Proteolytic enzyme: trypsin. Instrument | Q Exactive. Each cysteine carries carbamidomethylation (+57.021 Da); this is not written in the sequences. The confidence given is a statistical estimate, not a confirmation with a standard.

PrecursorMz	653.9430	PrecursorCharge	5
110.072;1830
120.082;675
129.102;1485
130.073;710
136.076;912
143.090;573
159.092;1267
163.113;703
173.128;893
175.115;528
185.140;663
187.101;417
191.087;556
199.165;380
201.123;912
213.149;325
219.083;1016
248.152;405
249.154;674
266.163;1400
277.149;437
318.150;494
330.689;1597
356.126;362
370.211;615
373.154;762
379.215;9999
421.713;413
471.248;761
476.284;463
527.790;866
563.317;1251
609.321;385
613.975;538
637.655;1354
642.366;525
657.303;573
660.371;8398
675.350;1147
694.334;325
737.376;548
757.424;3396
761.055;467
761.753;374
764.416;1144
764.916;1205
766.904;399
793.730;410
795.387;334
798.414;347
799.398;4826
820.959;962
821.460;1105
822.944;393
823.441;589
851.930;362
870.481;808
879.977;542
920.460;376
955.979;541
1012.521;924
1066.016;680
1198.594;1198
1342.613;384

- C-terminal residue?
  Arginine (R)

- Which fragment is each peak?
  476.284	y4
563.317	y5
660.371	y6
330.689	y6 2+
757.424	y7
379.215	y7 2+
266.163	b2
657.303	b5
421.713	b7 2+
471.248	b8 2+
527.790	b9 2+
609.321	b10 2+
795.387	b13 2+
851.930	b14 2+
920.460	b15 2+
613.975	b15 3+
955.979	b16 2+
637.655	b16 3+
1012.521	b17 2+
675.350	b17 3+
737.376	b18 3+
761.055	b19 3+
1198.594	b20 2+
799.398	b20 3+
642.366	y6-H2O
370.211	y7-H2O 2+
248.152	b2-H2O
173.128	int IS-CO
201.123	int IS
373.154	int WAD
110.072	Imm-H
120.082	Imm-F
136.076	Imm-Y
159.092	Imm-W

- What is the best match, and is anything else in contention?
  HKFEN[+0.9840]GKVIYENEIHALWADLPPSTISR
Certainty: 95%

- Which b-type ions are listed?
  b2, b5, b7, b8, b9, b10, b13, b14, b15, b16, b17, b18, b19 and b20.

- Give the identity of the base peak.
  The ion observed at m/z 379.215 is y7 2+. It represents the last 7 residues (PPSTISR), charge 2+.

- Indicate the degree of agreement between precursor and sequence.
  A theoretical m/z of 653.9386 puts the error at +6.7 ppm.

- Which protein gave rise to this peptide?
  Zona pellucida sperm-binding protein 2 (ZP2, Q9BH10), residues 423 to 450.